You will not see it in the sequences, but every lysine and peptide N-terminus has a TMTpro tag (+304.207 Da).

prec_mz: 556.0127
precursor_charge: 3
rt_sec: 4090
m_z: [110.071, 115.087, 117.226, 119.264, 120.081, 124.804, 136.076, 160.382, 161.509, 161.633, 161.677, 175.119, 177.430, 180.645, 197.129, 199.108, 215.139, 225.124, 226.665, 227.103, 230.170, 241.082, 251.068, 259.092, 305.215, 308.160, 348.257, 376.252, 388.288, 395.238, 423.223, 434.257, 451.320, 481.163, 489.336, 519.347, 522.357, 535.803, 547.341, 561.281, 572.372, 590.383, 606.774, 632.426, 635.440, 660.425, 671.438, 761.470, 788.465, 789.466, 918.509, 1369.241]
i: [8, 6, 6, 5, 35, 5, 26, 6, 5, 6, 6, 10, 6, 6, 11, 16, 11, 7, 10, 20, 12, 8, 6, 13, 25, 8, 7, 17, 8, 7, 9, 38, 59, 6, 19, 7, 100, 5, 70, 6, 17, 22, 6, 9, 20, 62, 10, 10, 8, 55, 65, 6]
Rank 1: ELIEELIAK
Conf.: secure
Modifications: only the fixed ones
Elemental formula: C64[13C]14H134N12[15N]4O22
Calculated mass: 1665.0210 Da
Precursor mass error: -2.8 ppm
Share of listed intensity explained: 58%
Bond coverage: 8 of 8
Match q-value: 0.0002
Source protein: Nucleolar protein 14 (NOP14, P78316)
Protein positions: 191-199
Neutral mass: 1665.016 Da
Residues whose order the peaks leave open: none
Fragment assignments:
| m/z | ion |
|---|---|
| 241.082 | internal EE-H2O |
| 259.092 | internal EE |
| 305.215 | tag ion |
| 434.257 | b1 |
| 451.320 | y1 |
| 519.347 | a2 |
| 522.357 | y2 |
| 547.341 | b2 |
| 632.426 | a3 |
| 635.440 | y3 |
| 660.425 | b3 |
| 761.470 | a4 |
| 789.466 | b4 |
| 918.509 | b5 |

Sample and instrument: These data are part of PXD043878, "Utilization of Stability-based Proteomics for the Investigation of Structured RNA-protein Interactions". Sample: Homo sapiens. The proteins were cleaved with trypsin. These are HCD spectra acquired on Orbitrap Exploris 480.